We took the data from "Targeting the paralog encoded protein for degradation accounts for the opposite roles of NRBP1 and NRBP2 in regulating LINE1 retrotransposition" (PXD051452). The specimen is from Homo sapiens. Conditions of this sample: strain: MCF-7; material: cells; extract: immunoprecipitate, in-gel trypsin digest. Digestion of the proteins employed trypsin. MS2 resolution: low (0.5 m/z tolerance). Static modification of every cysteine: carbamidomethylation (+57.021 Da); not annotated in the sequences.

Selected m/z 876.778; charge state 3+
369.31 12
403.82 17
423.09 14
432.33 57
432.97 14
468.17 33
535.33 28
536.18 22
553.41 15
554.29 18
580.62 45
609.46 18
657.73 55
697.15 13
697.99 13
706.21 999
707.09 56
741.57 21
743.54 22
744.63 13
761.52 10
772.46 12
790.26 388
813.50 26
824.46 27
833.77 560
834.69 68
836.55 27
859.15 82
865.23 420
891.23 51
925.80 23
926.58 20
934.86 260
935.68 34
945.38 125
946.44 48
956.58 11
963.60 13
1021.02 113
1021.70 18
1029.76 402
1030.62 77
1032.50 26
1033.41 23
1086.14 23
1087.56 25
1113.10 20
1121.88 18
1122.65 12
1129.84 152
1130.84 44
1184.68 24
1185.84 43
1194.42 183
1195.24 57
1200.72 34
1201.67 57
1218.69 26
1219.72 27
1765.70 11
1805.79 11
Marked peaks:
706.21,y14++
833.77,y17++
1029.76,y20++
790.26,y16++
934.86,y19++
1194.42,y23++
1129.84,y22++
945.38,b8-H2O
1201.67,b11-NH3
432.33,y8++
891.23,y18++
580.62,y11++
824.46,y17-H2O++
1032.50,b9-H2O
1086.14,y21++
741.57,y15++
Interpretation: QLESLW(+3.99)SDSPAPPGPQAGPPSRPPR
Certainty: 90%
Modifications: oxidation to kynurenine on W6
Calculated monoisotopic mass: 2627.3092 Da
Share of listed intensity explained: 66%
Bonds covered: 12 of 24
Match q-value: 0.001
Source protein: RelA-associated inhibitor (PPP1R13L, Q8WUF5)
Residues: 45-69
Species: Homo sapiens